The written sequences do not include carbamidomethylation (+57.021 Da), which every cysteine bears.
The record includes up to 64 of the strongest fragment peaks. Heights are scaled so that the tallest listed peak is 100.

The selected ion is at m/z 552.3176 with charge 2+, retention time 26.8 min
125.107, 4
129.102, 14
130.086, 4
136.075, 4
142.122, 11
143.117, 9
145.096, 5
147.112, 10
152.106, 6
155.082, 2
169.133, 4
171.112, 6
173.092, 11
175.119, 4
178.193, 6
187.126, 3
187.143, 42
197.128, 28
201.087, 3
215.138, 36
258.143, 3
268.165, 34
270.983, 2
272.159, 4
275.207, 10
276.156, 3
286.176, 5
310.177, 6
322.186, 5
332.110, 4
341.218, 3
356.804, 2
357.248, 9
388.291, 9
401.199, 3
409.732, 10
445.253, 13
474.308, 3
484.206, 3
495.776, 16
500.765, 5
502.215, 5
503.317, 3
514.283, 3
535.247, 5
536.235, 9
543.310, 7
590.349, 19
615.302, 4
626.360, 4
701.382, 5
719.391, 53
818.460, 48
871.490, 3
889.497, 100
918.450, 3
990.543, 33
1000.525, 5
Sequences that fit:
- LTAVESDLKK, 0.99
Chemical formula: C48H86N12O17
Calculated mass: 1102.6234 Da
Mass error: -2.5 ppm
Bonds covered: 9 of 9
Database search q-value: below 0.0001
Protein match: Collectin-12 (COLEC12, Q5KU26)
Taxon: Homo sapiens
Order taken from the database: none
Identified fragments:
129.10 → y1-H2O
130.09 → y1-NH3
143.12 → int(AV-CO)
145.10 → int(TA-CO)
147.11 → y1
155.08 → int(TA-H2O)
171.11 → int(AV)
173.09 → int(TA)
187.14 → a2
197.13 → b2-H2O
215.14 → b2
268.17 → b3-H2O
272.16 → int(TAV)
275.21 → y2
286.18 → b3
332.11 → int(ESD)
388.29 → y3
401.20 → int(TAVE)
409.73 → y7 2+
445.25 → y8 2+
495.78 → y9 2+
503.32 → y4
514.28 → b5
543.31 → precursor-H2O 2+
590.35 → y5
701.38 → y6-H2O
719.39 → y6
818.46 → y7
871.49 → y8-H2O
889.50 → y8
990.54 → y9

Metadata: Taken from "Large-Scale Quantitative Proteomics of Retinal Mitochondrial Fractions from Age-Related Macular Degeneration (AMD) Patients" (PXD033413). Material from Homo sapiens was analysed. Recorded for this sample: material: retinal pigment epithelium, organelle-enriched fraction; clinical group: no AMD (Minnesota Grading System stage 1). Digestion protease: trypsin. The measurements were made on Orbitrap Fusion Lumos.